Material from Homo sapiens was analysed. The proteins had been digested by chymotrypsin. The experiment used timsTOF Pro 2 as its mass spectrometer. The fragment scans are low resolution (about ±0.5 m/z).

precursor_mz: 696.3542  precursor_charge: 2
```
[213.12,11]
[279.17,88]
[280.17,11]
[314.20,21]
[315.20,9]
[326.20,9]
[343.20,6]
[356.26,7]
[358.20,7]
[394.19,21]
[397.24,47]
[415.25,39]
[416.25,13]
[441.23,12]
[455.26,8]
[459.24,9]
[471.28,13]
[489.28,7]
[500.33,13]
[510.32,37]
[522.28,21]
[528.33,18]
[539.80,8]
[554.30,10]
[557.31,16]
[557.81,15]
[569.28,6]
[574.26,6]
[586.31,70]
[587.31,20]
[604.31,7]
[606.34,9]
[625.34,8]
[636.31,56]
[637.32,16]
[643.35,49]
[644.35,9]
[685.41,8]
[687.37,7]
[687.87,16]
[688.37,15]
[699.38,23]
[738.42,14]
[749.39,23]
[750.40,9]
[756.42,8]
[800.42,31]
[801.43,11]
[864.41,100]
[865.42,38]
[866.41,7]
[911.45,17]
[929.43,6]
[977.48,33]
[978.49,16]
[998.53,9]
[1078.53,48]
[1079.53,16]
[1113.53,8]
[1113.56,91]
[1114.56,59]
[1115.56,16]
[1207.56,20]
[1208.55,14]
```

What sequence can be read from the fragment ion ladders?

The 2+ precursor ion, m/z 696.3542, has neutral mass 1390.694 Da.

The y ladder begins at 19.018 (water plus a proton) and is read from the C-terminus:
y2 279.17: +260.15 = maybe E + M, or F + L/I, or L/I + M(+15.99), or P + Y; order not shown
y3 394.19: +115.02 = D
y4 522.28: +128.09 = K/Q
y5 636.31: +114.03 = N
y6 749.39: +113.08 = L/I
y7 864.41: +115.02 = D
y8 977.48: +113.07 = L/I
y9 1078.53: +101.05 = T
y10 1207.56: +129.03 = E
Step from the final y ion to the whole peptide (MH+): 184.14 = maybe A + L/I, or P + S; order not shown

The b series is read from the N-terminus and starts from a proton (1.007):
b 314.20: +313.19 = an unassigned stretch
b 415.25: +101.05 = T
b 528.33: +113.08 = L/I
b 643.35: +115.02 = D
b 756.42: +113.07 = L/I
b 998.53: +242.11 = maybe E + L/I, or K/Q + N; order not shown
b 1113.56: +115.03 = D
MH+ minus water minus the last b ion: 260.13 = maybe E + M, or F + L/I, or L/I + M(+15.99), or P + Y; order not shown

Partial sequence: <gap 184.14>ETLDLN(K/Q)D<gap 260.15>. Leu and Ile weigh the same, so both are written L.

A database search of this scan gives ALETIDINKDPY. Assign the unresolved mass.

Gap 184.14 -> AL (184.121)
Gap 260.15 -> PY (260.116)
The whole peptide comes to 1390.698 Da, against 1390.694 measured.

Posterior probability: 99%
Fragment ions: 279.17 -> y2 +PY, 394.19 -> y3 +D, 522.28 -> y4 +K, 636.31 -> y5 +N, 749.39 -> y6 +I, 864.41 -> y7 +D, 977.48 -> y8 +I, 489.28 -> y8^2, 1078.53 -> y9 +T, 539.80 -> y9^2, 1207.56 -> y10 +E, 604.31 -> y10^2, 314.20 -> b3 +ALE, 415.25 -> b4 +T, 528.33 -> b5 +I, 643.35 -> b6 +D, 756.42 -> b7 +I, 998.53 -> b9 +NK, 1113.56 -> b10 +D, 557.31 -> b10^2, 397.24 -> b4-H2O, 510.32 -> b5-H2O, 625.34 -> b6-H2O, 738.42 -> b7-H2O, 500.33 -> a5, 687.37 -> parent-H2O^2, 416.25 -> b4 13C, 637.32 -> y5 13C, 644.35 -> b6 13C, 750.40 -> y6 13C, 865.42 -> y7 13C, 978.49 -> y8 13C, 1079.53 -> y9 13C, 1114.56 -> b10 13C, 1208.55 -> y10 13C